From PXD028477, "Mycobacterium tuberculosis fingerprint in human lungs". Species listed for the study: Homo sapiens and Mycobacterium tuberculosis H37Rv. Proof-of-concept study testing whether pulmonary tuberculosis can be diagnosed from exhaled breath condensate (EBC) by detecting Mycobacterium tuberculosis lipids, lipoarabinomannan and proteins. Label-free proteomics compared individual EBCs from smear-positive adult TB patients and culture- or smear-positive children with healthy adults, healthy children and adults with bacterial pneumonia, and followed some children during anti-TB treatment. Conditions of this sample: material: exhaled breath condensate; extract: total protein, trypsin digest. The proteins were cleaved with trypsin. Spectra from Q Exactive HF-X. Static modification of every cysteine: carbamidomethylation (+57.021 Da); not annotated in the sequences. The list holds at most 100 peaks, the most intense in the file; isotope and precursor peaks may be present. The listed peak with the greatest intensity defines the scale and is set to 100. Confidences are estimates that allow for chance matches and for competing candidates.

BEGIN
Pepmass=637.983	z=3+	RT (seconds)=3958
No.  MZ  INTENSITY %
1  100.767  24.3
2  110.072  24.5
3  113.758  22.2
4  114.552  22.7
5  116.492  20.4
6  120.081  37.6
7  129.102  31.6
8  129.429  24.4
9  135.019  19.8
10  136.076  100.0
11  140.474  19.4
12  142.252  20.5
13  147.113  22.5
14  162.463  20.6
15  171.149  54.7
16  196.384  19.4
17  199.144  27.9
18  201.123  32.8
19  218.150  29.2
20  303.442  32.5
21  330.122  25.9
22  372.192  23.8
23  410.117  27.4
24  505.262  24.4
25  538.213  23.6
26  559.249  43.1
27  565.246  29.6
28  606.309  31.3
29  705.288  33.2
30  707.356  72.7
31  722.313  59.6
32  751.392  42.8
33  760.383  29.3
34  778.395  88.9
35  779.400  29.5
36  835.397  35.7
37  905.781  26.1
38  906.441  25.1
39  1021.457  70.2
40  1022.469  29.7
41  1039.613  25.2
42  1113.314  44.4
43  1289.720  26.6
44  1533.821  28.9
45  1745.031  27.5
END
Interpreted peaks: y1 = 147.113, y2 = 218.150, y5 = 505.262, y6 = 606.309, y7 = 707.356, y8 = 778.395, b5 = 559.249, b6 = 722.313, b7 = 835.397, b8 = 906.441, b9 = 1021.457, y1-H2O = 129.102, y2-NH3 = 201.123, y8-H2O = 760.383, b6-NH3 = 705.288, imm(F) = 120.081, imm(Y) = 136.076, y8 M+1 = 779.400, b9 M+1 = 1022.469
Ranked matches:
* NPFEAYLADIATTSAEAK - very strong, 99%
Mods: none | Calculated monoisotopic mass: 1910.9262 Da | Share of listed intensity explained: 54% | Backbone bonds with an ion: 11 of 17 | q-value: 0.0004 | Source protein: Aldehyde dehydrogenase (Rv0147, P96824) | Protein positions: 99-116 | Organism: Mycobacterium tuberculosis